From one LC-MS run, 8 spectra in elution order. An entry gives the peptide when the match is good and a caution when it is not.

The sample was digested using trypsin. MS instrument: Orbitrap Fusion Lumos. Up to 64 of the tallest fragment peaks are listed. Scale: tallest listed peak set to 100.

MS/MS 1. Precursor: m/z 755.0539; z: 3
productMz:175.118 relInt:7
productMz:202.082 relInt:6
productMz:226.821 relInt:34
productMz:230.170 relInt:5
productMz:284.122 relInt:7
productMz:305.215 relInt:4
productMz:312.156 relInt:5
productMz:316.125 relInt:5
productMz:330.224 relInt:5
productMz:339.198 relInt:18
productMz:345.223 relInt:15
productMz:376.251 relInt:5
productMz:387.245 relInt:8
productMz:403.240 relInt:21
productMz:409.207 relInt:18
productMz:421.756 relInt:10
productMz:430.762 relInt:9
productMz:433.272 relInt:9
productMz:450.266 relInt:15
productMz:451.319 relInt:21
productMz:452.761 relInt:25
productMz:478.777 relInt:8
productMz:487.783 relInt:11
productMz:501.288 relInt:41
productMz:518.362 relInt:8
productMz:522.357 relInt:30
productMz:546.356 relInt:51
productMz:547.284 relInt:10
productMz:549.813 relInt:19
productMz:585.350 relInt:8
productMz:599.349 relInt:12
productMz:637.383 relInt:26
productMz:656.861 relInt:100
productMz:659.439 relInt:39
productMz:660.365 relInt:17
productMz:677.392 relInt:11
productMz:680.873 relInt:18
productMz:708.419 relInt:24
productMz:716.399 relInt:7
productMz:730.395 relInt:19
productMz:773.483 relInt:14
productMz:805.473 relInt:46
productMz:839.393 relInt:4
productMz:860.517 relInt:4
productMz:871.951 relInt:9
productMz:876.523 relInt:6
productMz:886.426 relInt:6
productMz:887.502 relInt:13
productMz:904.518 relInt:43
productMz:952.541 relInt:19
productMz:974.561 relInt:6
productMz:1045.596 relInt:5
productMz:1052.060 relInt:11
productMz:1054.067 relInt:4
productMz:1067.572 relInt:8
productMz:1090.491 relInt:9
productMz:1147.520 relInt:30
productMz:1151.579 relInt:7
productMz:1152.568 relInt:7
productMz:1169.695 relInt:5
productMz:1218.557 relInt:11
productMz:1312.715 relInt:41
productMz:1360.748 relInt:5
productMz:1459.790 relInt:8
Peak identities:
mz,ion
175.118,y1 +R
345.223,y3 +AV
547.284,y5 +SD
660.365,y6 +L
1090.491,y10
1147.520,y11 +G
1218.557,y12 +A
376.251,b1 +(+304.21)-A
433.272,b2 +G
546.356,b3 +L
659.439,b4 +I
773.483,b5 +N
860.517,b6 +S
974.561,b8 +GG
1045.596,b9 +A
886.426,y8-18
518.362,a3
202.082,int(SGG)
316.125,int(NSGG)
305.215,cleaved tag
Putative peptide: (+304.21)-AGLINSGGAAGGET(+27.99)DLSDAVR 0.85

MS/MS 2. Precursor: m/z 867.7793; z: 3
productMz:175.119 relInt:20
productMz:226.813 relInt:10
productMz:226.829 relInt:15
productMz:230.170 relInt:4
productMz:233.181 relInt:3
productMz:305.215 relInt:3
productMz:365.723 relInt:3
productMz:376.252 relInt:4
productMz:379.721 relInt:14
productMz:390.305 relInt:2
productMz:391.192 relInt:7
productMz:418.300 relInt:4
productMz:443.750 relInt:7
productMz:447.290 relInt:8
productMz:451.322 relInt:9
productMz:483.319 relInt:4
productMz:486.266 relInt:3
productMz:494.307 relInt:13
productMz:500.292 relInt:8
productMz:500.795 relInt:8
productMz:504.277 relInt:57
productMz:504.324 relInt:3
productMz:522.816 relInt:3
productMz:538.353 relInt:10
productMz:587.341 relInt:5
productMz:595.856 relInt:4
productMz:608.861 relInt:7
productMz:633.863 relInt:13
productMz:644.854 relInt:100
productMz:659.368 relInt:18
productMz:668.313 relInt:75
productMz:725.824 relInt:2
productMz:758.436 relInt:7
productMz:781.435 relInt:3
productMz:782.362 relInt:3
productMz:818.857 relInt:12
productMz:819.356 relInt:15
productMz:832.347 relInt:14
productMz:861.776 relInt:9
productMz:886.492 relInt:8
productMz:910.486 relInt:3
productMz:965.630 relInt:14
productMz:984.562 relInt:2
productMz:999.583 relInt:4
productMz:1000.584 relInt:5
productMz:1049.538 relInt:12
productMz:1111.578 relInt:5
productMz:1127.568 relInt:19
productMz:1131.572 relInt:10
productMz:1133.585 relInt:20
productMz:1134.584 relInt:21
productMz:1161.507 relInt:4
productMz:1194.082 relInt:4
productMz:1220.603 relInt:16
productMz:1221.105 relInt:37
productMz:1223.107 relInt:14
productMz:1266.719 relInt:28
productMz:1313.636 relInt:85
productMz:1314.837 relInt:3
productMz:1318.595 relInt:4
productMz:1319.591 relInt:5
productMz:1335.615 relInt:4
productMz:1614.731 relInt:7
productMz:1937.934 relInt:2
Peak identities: no assignments
Putative peptide: no peptide assigned

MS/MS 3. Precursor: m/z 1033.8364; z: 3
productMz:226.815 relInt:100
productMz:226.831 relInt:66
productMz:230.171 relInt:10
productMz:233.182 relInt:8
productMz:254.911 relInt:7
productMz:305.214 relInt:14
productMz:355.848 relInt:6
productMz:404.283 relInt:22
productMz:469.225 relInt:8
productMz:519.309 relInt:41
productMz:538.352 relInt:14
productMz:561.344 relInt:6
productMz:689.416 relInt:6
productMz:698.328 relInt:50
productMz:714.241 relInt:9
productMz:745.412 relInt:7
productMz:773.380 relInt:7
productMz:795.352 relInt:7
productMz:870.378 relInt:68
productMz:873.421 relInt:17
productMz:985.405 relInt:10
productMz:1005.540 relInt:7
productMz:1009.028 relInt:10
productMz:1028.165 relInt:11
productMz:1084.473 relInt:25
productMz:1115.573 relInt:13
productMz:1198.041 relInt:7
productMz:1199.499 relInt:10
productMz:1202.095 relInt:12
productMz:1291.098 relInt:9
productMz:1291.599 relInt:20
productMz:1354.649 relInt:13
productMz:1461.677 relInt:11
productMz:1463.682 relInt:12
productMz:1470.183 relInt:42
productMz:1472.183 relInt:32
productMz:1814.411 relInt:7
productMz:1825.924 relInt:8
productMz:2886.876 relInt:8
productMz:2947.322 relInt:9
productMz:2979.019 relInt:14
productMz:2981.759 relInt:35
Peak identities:
mz,ion
469.225,y3 +YMR
698.328,y5 +QT
870.378,y7 +GD
985.405,y8 +D
1084.473,y9 +V
1199.499,y10 +D
873.421,y12^2+ +NK(+304.21)
1291.098,y19^2+
404.283,b1 +(+304.21)-V
519.309,b2 +D
689.416,b4 +GL
1005.540,b6 +H(+15.99)Y
1354.649,b9 +FSD
1115.573,b14^2+
795.352,y6-18
1028.165,p-17^3+
305.214,cleaved tag
1291.599,y19^2+ M+1
Putative peptide: (+304.21)-VDGLH(+15.99)YFSDNK(+304.21)DVDGDQTYMR 0.70

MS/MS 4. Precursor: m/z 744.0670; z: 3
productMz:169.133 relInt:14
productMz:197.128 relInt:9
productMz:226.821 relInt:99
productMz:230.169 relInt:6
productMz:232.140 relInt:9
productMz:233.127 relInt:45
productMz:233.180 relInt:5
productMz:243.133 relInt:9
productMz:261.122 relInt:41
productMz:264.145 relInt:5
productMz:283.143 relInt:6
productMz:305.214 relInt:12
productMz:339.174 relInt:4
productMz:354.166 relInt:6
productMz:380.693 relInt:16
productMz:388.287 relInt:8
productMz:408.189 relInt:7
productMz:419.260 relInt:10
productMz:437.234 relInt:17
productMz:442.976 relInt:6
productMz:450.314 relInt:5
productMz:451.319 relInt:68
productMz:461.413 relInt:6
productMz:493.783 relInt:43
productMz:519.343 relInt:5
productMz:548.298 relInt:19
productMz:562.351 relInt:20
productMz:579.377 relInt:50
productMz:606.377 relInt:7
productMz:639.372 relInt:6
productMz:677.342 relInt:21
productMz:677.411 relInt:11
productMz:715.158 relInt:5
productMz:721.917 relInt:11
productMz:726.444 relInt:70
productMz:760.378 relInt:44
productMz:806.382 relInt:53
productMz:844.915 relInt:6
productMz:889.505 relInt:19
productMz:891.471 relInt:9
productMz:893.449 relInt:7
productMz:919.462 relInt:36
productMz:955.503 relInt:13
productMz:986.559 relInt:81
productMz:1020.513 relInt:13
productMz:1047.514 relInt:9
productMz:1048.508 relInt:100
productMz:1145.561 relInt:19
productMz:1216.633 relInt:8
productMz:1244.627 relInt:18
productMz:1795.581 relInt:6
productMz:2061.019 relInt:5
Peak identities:
mz,ion
451.319,y1 +K(+304.21)
579.377,y2 +Q
726.444,y3 +F
889.505,y4 +Y
986.559,y5 +P
493.783,y5^2+
419.260,b1 +(+304.21)-N
548.298,b2 +E
677.342,b3 +E
806.382,b4 +T(+27.99)
919.462,b5 +L
1048.508,b6 +E
1145.561,b7 +P
1244.627,b8 +V
562.351,y2-17
891.471,a5
1020.513,a6
1216.633,a8
169.133,int(PV-28)
197.128,int(PV)
233.127,int(PY-28)
243.133,int(T(+27.99)L)
261.122,int(PY)
408.189,int(PYF)
305.214,cleaved tag
Putative peptide: (+304.21)-NEET(+27.99)LEPVPYFQK(+304.21) 0.90

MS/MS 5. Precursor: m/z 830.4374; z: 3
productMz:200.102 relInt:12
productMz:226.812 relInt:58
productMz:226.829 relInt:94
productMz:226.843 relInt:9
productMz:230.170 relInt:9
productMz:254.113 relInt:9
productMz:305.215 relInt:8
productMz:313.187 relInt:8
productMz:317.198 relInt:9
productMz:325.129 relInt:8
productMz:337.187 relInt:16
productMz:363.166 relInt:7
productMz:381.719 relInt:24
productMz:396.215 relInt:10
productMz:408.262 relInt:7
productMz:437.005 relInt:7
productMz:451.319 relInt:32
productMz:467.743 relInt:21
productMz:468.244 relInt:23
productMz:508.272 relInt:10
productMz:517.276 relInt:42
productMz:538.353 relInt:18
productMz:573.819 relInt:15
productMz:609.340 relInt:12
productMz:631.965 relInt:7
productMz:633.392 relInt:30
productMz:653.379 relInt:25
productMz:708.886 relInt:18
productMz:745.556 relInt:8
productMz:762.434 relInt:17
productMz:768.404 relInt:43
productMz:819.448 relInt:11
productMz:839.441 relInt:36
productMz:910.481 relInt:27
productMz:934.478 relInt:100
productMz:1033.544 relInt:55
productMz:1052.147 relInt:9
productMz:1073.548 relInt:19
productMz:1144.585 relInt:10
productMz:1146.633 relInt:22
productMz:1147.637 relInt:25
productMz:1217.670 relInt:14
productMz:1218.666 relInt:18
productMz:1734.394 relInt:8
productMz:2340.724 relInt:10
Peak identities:
mz,ion
451.319,y1 +K(+304.21)
538.353,y2 +S
653.379,y3 +S(+27.99)
768.404,y4 +D
839.441,y5 +A
910.481,y6 +A
1073.548,y7 +Y
1144.585,y8 +A
633.392,b3 +(+304.21)-TNL
762.434,b4 +E
819.448,b5 +G
934.478,b6 +D
1033.544,b7 +V
1146.633,b8 +L
1217.670,b9 +A
200.102,int(AQ)
313.187,int(LAQ)
363.166,int(QAY)
305.215,cleaved tag
1147.637,b8 M+1
1218.666,b9 M+1
Putative peptide: (+304.21)-TNLEGDVLAQAYAADS(+27.99)SK(+304.21) 0.90

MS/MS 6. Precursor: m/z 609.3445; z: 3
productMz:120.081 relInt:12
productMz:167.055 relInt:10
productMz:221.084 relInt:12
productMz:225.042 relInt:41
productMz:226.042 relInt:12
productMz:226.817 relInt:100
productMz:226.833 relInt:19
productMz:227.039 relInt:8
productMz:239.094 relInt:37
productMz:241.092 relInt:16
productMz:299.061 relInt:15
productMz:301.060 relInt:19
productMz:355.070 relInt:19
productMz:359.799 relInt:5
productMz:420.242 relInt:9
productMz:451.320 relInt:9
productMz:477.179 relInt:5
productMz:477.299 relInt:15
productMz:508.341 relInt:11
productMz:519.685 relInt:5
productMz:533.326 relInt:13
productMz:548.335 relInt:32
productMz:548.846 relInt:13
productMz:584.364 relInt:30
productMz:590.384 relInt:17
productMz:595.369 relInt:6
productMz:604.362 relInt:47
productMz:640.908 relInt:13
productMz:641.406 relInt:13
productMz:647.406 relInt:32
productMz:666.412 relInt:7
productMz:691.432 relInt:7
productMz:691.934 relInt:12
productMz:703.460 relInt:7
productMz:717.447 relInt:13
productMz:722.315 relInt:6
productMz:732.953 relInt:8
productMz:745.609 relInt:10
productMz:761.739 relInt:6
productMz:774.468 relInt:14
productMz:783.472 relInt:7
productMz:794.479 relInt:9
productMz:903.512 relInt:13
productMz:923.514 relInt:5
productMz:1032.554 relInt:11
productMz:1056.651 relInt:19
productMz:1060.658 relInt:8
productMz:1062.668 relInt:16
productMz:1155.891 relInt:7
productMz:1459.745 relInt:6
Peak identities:
mz,ion
451.320,y1 +K(+304.21)
548.335,y2 +N(-17.03)
647.406,y3 +V
794.479,y4 +F
923.514,y5 +E
420.242,b1 +(+304.21)-D
533.326,b2 +I
604.362,b3 +A
717.447,b4 +L
774.468,b5 +G
903.512,b6 +E
1032.554,b7 +E
120.081,imm. F
Putative peptide: (+304.21)-DIALGEEFVN(-17.03)K(+304.21) 0.75

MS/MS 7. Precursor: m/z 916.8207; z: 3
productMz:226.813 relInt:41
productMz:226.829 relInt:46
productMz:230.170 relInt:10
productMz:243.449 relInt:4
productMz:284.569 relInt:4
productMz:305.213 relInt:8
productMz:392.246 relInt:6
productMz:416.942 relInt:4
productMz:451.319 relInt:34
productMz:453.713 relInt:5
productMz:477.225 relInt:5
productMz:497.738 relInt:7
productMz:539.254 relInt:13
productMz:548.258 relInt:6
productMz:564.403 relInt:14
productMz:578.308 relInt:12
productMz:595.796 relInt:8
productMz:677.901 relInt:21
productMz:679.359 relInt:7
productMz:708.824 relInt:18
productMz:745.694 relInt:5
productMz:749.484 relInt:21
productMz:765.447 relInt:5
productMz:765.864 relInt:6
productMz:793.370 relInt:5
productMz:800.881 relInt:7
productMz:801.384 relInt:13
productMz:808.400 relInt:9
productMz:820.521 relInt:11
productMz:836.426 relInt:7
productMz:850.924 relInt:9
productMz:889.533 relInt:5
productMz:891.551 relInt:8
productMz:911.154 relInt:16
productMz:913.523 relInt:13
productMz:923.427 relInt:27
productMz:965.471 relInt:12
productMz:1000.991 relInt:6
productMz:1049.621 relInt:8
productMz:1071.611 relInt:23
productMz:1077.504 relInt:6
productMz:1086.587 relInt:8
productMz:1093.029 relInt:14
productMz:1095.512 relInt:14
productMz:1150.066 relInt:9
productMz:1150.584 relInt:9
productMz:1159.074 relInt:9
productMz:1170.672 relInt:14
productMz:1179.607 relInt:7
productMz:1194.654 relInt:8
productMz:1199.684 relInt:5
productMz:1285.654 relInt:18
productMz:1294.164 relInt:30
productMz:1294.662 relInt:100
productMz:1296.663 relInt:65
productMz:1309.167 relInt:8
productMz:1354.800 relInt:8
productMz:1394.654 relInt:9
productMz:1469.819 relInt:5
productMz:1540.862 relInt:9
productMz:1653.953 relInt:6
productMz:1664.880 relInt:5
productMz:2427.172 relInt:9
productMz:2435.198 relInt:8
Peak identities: no assignments
Putative peptide: unknown

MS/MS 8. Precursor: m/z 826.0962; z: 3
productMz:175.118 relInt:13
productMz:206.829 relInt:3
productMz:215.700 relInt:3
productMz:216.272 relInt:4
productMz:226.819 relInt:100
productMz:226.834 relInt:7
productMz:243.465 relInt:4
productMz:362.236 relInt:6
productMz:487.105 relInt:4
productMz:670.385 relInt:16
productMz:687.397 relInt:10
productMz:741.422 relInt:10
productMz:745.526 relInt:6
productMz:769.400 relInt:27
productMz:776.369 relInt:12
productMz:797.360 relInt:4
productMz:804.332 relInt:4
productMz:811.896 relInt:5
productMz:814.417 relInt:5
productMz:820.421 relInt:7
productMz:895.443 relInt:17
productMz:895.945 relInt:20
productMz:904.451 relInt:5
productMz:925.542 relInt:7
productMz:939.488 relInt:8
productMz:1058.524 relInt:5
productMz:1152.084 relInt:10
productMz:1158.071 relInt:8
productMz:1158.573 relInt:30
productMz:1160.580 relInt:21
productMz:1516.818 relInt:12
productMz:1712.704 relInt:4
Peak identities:
mz,ion
175.118,y1 +R
670.385,y6
741.422,y7 +A
925.542,y9 +AI
769.400,y15^2+
895.443,y17^2+ +HD
362.236,b1 +(+304.21)-G
687.397,b4 +PLD
939.488,b6 +HD
776.369,b12^2+
820.421,p-17^3+
895.945,y17^2+ M+1
Putative peptide: (+304.21)-GPLDHDGFSAVEAIAPGVIER with a sodium ion in place of a proton (+21.982 Da); the site is not settled 0.40